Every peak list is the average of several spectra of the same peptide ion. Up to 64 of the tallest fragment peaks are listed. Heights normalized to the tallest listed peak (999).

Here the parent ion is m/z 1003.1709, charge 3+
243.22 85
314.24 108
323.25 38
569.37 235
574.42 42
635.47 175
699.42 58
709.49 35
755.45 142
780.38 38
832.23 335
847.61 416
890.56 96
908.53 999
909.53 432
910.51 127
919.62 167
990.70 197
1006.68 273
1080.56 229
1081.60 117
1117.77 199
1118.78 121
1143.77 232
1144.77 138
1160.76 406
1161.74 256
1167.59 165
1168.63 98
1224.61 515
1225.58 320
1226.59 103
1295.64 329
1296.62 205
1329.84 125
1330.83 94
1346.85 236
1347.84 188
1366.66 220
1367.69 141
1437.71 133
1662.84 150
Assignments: y(4)+ at 569.37; y(7)+ at 908.53; y(9)+ at 1080.56; y(10)+ at 1167.59; y(11)+ at 1224.61; y(12)+ at 1295.64; y(13)+ at 1366.66; y(14)+ at 1437.71; y(17)+ at 1662.84; y(17)++ at 832.23; b(3)+ at 314.24; b(6)+ at 635.47; b(8)+ at 847.61; y(7)-H2O+ or a(9)+ at 890.56; y(7)+ isotope at 909.53; y(9)+ isotope at 1081.60; y(10)+ isotope at 1168.63; y(11)+ isotope at 1225.58; y(12)+ isotope at 1296.62; y(13)+ isotope at 1367.69
Interpretation: VVDLAHLVAAK(+42.01)WPGAAAAGSGDPLEDFC(+57.02)K
Confidence: strong, 90%
Mods: acetylation on K11 and carbamidomethylation on C28
Formula: C135H207N35O41S
Monoisotopic mass: 3006.4909 Da
Explained intensity: 62%
Bond coverage: 12 of 28
Order not fixed by the main ion series: V1-D3, L4-H6, L7-V8, A9-W12, P13-A15, G21-D22, P23-E25, D26-K29

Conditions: Species sampled: Zea mays. Fragmentation type: HCD. Fragments were measured at unit resolution, so match them within 0.5 m/z.